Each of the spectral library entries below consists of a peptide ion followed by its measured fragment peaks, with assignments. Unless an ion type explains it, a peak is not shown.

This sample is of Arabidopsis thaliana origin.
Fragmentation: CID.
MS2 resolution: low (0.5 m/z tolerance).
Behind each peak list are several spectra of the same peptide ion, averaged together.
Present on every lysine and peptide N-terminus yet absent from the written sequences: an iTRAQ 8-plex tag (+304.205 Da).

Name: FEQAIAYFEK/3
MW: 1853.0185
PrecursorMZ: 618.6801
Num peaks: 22
364.33 125 y3²⁺
447.49 312 b5²⁺
451.40 999 y1
482.85 591 b6²⁺
564.50 649 b7²⁺
580.53 686 y2
691.58 68 b3-H2O
709.41 85 b3
727.37 590 y3
728.52 120 y3+i
780.58 187 b4
781.62 68 b4+i
890.53 277 y4
891.63 85 y4+i
893.67 297 b5
894.73 75 b5+i
961.61 124 y5
962.65 79 y5+i
964.66 836 b6
965.64 356 b6+i
1127.71 485 b7
1128.70 201 b7+i
Chance of being right: 99%